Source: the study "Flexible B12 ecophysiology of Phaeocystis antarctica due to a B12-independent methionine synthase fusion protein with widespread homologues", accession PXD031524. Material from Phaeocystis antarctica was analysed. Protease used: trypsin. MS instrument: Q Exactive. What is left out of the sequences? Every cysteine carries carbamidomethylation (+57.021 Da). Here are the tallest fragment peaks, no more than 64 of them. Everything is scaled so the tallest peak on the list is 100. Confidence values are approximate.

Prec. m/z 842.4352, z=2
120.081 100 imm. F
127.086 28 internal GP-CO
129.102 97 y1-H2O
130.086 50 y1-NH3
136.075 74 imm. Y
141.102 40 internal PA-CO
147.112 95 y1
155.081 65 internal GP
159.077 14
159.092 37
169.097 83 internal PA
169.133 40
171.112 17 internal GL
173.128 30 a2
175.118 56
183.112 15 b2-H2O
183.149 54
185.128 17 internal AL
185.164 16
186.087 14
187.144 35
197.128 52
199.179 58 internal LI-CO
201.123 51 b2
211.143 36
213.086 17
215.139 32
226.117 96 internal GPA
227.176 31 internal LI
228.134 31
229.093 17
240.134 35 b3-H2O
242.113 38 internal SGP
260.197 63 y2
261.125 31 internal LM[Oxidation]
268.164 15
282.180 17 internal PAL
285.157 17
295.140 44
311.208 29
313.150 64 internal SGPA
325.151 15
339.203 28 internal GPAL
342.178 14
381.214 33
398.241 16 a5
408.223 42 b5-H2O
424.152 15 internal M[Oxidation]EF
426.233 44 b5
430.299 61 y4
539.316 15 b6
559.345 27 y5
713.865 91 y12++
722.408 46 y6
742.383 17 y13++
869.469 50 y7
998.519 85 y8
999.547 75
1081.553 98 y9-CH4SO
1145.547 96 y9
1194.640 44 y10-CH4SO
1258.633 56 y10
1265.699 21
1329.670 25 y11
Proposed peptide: LSGPALM[Oxidation]EFYEGLIK
Estimated confidence: 0.99
Chemical formula: C78H122N16O23S
Theoretical neutral mass: 1682.8589 Da
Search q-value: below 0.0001
From protein: phosphopyruvate hydratase (PANT1444_LOCUS16980, A0A7S0F5S4)